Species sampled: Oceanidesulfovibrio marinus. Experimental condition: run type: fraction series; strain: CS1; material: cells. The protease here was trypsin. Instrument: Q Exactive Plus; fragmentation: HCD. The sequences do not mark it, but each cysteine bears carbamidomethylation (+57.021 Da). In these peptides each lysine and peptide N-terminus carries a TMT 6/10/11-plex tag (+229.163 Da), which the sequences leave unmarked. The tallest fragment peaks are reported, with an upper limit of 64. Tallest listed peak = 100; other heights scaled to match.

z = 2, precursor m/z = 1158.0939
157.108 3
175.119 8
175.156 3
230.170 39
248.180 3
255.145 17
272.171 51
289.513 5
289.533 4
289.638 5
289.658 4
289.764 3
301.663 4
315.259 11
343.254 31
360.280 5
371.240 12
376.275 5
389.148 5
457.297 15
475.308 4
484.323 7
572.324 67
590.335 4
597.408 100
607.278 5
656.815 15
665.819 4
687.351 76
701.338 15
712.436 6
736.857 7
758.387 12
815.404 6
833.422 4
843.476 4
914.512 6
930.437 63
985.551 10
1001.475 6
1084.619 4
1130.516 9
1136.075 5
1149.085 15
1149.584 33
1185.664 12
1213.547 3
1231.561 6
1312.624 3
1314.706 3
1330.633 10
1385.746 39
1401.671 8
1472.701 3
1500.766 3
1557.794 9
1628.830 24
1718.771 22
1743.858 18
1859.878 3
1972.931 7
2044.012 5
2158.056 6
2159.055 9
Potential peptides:
1) LNDDAGDAETVAAMDLLVPR, probability 99%
Modifications: only the fixed ones | Cleavages seen: 19 of 19 | From protein: Asparagine--tRNA ligase (asnS, A0A6P1ZBL7) | Location: 363-382 | Organism: Oceanidesulfovibrio marinus | Observed mass: 2314.173 Da | Residues whose order the peaks leave open: none
Labelled peaks:
y1-H2O	157.108
y1	175.119
tag ion	230.170
y2-NH3	255.145
y2	272.171
a1	315.259
b1	343.254
y3	371.240
int. AAMD	389.148
b2	457.297
y4	484.323
b3	572.324
y5	597.408
b4	687.351
y6	712.436
b5	758.387
b6	815.404
y7	843.476
y8	914.512
b7	930.437
y9	985.551
b8	1001.475
y10	1084.619
b9	1130.516
p-H2O(2+)	1149.085
p-NH3(2+)	1149.584
y11	1185.664
b10-H2O	1213.547
b10	1231.561
b11-H2O	1312.624
y12	1314.706
b11	1330.633
y13	1385.746
b12	1401.671
b13	1472.701
y14	1500.766
y15	1557.794
y16	1628.830
b15	1718.771
y17	1743.858
y19	1972.931
b18	2044.012